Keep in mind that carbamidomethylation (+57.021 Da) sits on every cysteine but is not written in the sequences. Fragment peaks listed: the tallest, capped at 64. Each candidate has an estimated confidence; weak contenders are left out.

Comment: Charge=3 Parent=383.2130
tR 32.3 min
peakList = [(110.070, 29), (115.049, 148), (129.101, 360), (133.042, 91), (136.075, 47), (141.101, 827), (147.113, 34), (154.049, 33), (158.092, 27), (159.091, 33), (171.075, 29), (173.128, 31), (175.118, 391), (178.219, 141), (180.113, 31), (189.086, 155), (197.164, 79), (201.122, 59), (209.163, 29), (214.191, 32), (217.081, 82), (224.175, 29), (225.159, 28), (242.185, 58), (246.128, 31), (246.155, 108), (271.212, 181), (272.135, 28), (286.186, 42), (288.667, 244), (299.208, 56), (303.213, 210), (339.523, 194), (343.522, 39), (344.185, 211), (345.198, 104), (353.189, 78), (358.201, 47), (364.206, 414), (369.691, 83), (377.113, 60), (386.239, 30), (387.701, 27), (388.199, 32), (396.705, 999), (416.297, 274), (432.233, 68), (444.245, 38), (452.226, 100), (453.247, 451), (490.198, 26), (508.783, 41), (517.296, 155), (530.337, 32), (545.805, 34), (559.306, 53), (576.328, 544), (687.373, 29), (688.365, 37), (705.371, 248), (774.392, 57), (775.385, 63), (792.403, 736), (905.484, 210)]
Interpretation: K(+114.04)LSECLKR
How sure: 99%
Chemical formula: C47H86N16O15S | Mass error: -0.7 ppm | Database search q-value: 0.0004 | Source protein: Apoptosis regulator BAX (BAX, Q07812)
Assigned peaks:
immonium C(cam) 133.042
y1-NH3 158.092
internal-LS-CO 173.128
y1 175.118
internal-SE-CO 189.086
internal-LS 201.122
internal-LK-CO 214.191
internal-SE 217.081
internal-LK 242.185
y2-NH3 286.186
y4^2 288.667
y2 303.213
y5-H2O^2 344.185
y5^2 353.189
internal-SEC 377.113
y6-H2O^2 387.701
y6^2 396.705
y3 416.297
y7-H2O^2 444.245
y7^2 453.247
internal-LSEC 490.198
y4-NH3 559.306
y4 576.328
y5 705.371
y6-H2O 774.392
y6 792.403
y7 905.484

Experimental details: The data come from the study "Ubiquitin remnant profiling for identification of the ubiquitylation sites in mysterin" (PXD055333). The sample under study is from Homo sapiens. The sample: strain: HEK293T; material: cells; genotype: mysterin RING finger mutant (H4014N) overexpression; extract: K-ε-GG ubiquitin remnant peptide enrichment. The proteins underwent trypsin digestion. Acquisition: HCD on Orbitrap Fusion Lumos.